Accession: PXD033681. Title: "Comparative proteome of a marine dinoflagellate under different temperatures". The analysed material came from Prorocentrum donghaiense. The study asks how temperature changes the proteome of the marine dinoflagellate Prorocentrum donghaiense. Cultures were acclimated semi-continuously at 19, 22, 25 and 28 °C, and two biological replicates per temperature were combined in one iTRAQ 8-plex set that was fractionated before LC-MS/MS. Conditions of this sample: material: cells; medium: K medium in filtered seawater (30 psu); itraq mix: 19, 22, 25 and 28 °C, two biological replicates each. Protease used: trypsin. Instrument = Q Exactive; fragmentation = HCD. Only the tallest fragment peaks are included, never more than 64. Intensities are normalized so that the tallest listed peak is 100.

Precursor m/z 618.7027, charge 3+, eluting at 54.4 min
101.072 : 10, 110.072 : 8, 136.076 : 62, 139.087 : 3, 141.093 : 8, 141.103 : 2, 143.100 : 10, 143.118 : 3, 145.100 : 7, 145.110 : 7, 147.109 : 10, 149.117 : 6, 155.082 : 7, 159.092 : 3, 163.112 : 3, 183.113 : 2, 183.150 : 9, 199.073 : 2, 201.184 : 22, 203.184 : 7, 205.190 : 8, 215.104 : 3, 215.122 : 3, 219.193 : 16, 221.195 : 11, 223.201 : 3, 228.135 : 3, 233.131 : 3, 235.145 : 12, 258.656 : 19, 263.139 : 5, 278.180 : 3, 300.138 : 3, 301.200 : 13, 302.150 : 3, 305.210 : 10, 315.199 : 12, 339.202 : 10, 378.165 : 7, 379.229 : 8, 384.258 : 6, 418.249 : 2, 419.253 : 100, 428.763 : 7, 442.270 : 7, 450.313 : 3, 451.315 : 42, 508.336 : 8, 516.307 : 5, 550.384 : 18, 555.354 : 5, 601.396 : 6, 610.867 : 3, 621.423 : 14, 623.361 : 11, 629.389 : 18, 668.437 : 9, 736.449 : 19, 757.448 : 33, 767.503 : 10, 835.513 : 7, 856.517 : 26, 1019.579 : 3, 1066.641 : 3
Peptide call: (+304.21)-NPIQVYVDAVK(+304.21)
How sure: 0.99
Precursor mass error: -0.5 ppm | Measured neutral mass: 1853.086 Da | Stretches of unproven order: none
Assigned peaks:
101.072 : 10 <immonium Q>, 110.072 : 8 <?>, 136.076 : 62 <immonium Y>, 139.087 : 3 <?>, 141.093 : 8 <?>, 141.103 : 2 <?>, 143.100 : 10 <?>, 143.118 : 3 <?>, 145.100 : 7 <?>, 145.110 : 7 <?>, 147.109 : 10 <?>, 149.117 : 6 <?>, 155.082 : 7 <?>, 159.092 : 3 <?>, 163.112 : 3 <?>, 183.113 : 2 <?>, 183.150 : 9 <?>, 199.073 : 2 <?>, 201.184 : 22 <?>, 203.184 : 7 <?>, 205.190 : 8 <?>, 215.104 : 3 <int. VD>, 215.122 : 3 <?>, 219.193 : 16 <?>, 221.195 : 11 <?>, 223.201 : 3 <?>, 228.135 : 3 <int. QV>, 233.131 : 3 <?>, 235.145 : 12 <int. VY-CO>, 258.656 : 19 <?>, 263.139 : 5 <int. VY>, 278.180 : 3 <?>, 300.138 : 3 <?>, 301.200 : 13 <?>, 302.150 : 3 <?>, 305.210 : 10 <intact tag>, 315.199 : 12 <?>, 339.202 : 10 <int. PIQ>, 378.165 : 7 <int. YVD>, 379.229 : 8 <?>, 384.258 : 6 <?>, 418.249 : 2 <?>, 419.253 : 100 <b1>, 428.763 : 7 <?>, 442.270 : 7 <?>, 450.313 : 3 <?>, 451.315 : 42 <y1>, 508.336 : 8 <?>, 516.307 : 5 <b2>, 550.384 : 18 <y2>, 555.354 : 5 <?>, 601.396 : 6 <a3>, 610.867 : 3 <?>, 621.423 : 14 <y3>, 623.361 : 11 <?>, 629.389 : 18 <b3>, 668.437 : 9 <?>, 736.449 : 19 <y4>, 757.448 : 33 <b4>, 767.503 : 10 <?>, 835.513 : 7 <y5>, 856.517 : 26 <b5>, 1019.579 : 3 <b6>, 1066.641 : 3 <?>